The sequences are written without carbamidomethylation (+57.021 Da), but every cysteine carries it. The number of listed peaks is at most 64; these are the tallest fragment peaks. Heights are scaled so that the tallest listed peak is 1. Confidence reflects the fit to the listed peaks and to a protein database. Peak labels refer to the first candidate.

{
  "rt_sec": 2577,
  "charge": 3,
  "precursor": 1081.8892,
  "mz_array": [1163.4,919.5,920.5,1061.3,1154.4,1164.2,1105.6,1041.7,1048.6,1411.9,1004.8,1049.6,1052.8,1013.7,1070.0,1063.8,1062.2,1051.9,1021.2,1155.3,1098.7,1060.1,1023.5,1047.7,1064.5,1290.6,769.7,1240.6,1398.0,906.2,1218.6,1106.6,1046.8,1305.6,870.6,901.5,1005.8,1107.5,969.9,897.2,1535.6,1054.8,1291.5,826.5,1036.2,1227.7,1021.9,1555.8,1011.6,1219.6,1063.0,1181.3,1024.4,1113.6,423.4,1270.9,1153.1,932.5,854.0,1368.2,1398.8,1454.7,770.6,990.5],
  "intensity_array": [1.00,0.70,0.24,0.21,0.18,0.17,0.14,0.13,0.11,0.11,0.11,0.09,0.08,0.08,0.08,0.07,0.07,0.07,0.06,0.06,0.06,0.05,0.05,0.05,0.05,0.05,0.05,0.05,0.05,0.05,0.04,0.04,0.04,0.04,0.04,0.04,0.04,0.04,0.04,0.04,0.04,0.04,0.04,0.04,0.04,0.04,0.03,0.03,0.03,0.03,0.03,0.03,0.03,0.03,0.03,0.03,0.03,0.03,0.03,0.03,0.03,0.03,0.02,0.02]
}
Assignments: 423.4 y3+ | 870.6 b18++ | 901.5 y8-H2O+ | 906.2 b19++ | 919.5 y8+ | 920.5 y8+ iso1 | 1004.8 b21-H2O++ | 1013.7 b21++ or a10+ | 1041.7 b10+ | 1048.6 y9+ | 1049.6 y9+ iso1 | 1061.3 b22-H2O++ | 1070.0 b22++ | 1105.6 y10+ | 1106.6 y10+ iso1 | 1154.4 b24-H2O++ | 1163.4 b24++ | 1218.6 y11+ | 1219.6 y11+ iso1 | 1227.7 b12+
Top candidate: NLATGEKVEVGEAVGTIAAQSIGEPGTQLTM(+15.99)R, 98%
Modified residues: oxidation on M31 | Monoisotopic mass: 3242.6453 Da | Precursor error: +0.2 ppm | Matched intensity: 63% | Bond coverage: 9 of 31 | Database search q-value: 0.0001 | Observed mass: 3242.646 Da | Order not shown by the fragments: N1-V10, G11-E12, A13-A18, Q20-S21, P25-L29, T30-R32

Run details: Derived from Staphylococcus aureus. Conditions of this sample: genotype: wild type; treatment: albumin bait; extract: albumin pull-down. The digestion used trypsin. Precursors were fragmented using CID; instrument: LTQ Orbitrap Elite. Low-resolution MS/MS; allow 0.5 m/z on fragment masses.